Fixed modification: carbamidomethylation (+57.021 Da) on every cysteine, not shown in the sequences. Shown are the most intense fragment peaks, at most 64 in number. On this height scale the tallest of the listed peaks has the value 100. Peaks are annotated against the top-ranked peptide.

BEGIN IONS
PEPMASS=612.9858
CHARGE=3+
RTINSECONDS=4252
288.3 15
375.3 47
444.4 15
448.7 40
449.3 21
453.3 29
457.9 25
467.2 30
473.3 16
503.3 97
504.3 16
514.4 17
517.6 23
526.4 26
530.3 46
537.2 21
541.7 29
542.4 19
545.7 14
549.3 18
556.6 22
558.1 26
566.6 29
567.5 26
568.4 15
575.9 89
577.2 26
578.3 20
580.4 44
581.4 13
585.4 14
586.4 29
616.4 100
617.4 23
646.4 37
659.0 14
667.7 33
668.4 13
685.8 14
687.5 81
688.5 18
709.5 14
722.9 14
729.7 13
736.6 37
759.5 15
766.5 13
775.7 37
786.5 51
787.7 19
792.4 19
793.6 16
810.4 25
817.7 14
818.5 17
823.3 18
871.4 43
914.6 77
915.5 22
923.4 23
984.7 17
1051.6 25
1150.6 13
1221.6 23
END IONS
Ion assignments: 288.3 is y2, 375.3 is y3, 453.3 is b8-H2O++, 457.9 is y8++, 467.2 is b4, 503.3 is y4, 504.3 is y4 iso1, 514.4 is y9++, 526.4 is b9++, 575.9 is b10++, 616.4 is y5, 617.4 is y5 iso1, 659.0 is b12-H2O++, 667.7 is b12++, 685.8 is y12++, 687.5 is y6, 688.5 is y6 iso1, 722.9 is b13-H2O++, 736.6 is y13++, 766.5 is b14-H2O++, 775.7 is b14++, 786.5 is y7, 787.7 is y7 iso1, 810.4 is b7, 914.6 is y8, 915.5 is y8 iso1, 923.4 is b8, 1051.6 is b9, 1150.6 is b10, 1221.6 is b11
Plausible peptides:
1. DSYTQNTIQVAIQSLR	0.99
PTMs: none; Chemical formula: C78H129N23O28; Precursor mass error: -1.2 ppm; Explained intensity: 58%; Bonds covered: 10 of 15; Taxon: Mus musculus; Measured neutral mass: 1835.936 Da

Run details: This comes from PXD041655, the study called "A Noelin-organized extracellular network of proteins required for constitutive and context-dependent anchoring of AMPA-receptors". The study covers Mus musculus and Rattus norvegicus. Sample conditions: method: Orbitrap Elite, nanoLC-MS/MS, CID top-10, positive; genotype: Noelin-1/2/3 triple knockout; treatment: affinity purification with anti-GluA1-4 antibody mix. enzyme=trypsin. For these spectra the fragmentation method was CID. MS2 resolution: low (0.5 m/z tolerance).